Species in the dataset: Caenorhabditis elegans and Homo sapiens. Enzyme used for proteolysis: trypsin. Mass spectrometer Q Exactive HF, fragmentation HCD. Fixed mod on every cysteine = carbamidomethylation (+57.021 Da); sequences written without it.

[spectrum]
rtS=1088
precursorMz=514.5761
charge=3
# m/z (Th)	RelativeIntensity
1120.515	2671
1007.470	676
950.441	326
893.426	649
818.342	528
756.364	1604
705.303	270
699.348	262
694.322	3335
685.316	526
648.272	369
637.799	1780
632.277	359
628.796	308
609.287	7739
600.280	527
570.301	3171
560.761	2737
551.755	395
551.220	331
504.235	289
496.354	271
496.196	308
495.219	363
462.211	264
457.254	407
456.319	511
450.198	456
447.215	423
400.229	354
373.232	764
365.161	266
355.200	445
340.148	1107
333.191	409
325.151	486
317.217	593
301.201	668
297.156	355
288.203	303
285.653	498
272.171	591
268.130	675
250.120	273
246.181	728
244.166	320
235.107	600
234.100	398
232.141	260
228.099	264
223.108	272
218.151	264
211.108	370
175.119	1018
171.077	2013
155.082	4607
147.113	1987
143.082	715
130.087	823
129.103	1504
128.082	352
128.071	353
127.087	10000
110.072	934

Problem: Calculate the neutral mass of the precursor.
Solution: It is 1540.706 Da, since (m/z − 1.00728) × 3 gives that value.

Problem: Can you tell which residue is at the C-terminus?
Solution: Residue: arginine (R).

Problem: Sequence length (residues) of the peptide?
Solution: 17 amino acid residues.

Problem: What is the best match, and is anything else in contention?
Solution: GPP(ox)GPP(ox)GGHGEP(ox)GPAGR (prob. 0.90)

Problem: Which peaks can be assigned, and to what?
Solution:
- 110.072: imm(H)
- 127.087: a2
- 143.082: int P(ox)G-28
- 155.082: b2
- 171.077: int P(ox)G
- 175.119: y1
- 211.108: int PP(ox)
- 228.099: int P(ox)GG
- 232.141: y2
- 250.120: b3-18
- 268.130: b3
- 285.653: y6^2
- 297.156: a4
- 325.151: b4
- 400.229: y4
- 447.215: y9^2
- 457.254: y5
- 462.211: int PP(ox)GGH
- 495.219: int P(ox)GPP(ox)GG
- 504.235: y11^2
- 551.220: int P(ox)GGHGE
- 551.755: y12-18^2
- 560.761: y12^2
- 570.301: y6
- 600.280: y13-18^2
- 609.287: y13^2
- 628.796: y14-18^2
- 637.799: y14^2
- 685.316: y15-18^2
- 694.322: y15^2
- 699.348: y7
- 756.364: y8
- 893.426: y9
- 950.441: y10
- 1007.470: y11
- 1120.515: y12

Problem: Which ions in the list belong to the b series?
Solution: b2, b3 and b4.

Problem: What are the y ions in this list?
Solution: y1, y2, y4, y5, y6, y7, y8, y9, y10, y11, y12, y13, y14 and y15.